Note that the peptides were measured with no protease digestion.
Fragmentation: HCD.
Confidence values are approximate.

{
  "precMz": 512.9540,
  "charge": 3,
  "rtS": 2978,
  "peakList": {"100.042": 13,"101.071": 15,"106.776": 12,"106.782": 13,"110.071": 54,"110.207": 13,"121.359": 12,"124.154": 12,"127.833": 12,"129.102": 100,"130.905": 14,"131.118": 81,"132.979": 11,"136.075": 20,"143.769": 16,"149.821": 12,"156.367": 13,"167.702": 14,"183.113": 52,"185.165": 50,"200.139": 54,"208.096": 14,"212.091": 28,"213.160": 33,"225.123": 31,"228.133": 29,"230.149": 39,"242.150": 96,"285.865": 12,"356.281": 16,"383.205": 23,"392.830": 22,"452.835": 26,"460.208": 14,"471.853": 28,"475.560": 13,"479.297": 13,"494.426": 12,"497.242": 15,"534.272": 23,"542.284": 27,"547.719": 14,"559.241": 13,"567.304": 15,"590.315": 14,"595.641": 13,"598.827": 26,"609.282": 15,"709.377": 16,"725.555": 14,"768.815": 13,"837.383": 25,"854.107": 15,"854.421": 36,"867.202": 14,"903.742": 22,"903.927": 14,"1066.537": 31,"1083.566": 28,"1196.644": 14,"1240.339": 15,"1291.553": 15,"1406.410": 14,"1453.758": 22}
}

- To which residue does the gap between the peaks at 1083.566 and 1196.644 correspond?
  The interval measures 113.078 and matches leucine or isoleucine (L/I), residue mass 113.084.

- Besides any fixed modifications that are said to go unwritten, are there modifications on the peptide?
  No modifications to list.

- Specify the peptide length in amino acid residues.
  It has 13 residues.

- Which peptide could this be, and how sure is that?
  LQVLTKNKDNHNL
Estimated probability: 99%

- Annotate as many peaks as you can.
  383.205 [y3], 497.242 [y4], 854.421 [y7], 1083.566 [y9], 542.284 [y9^2+], 1196.644 [y10], 598.827 [y10^2+], 242.150 [b2], 837.383 [y7-NH3], 1066.537 [y9-NH3], 590.315 [y10-NH3^2+], 225.123 [b2-NH3], 101.071 [imm. Q], 110.071 [imm. H]

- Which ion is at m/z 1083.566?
  Peak m/z 1083.566 -> y9: the last 9 residues (TKNKDNHNL), charge 1+.

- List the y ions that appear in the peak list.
  y3, y4, y7, y9 and y10.

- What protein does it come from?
  mRNA-decapping enzyme 1A (DCP1A, Q9NPI6), residues 570 to 582.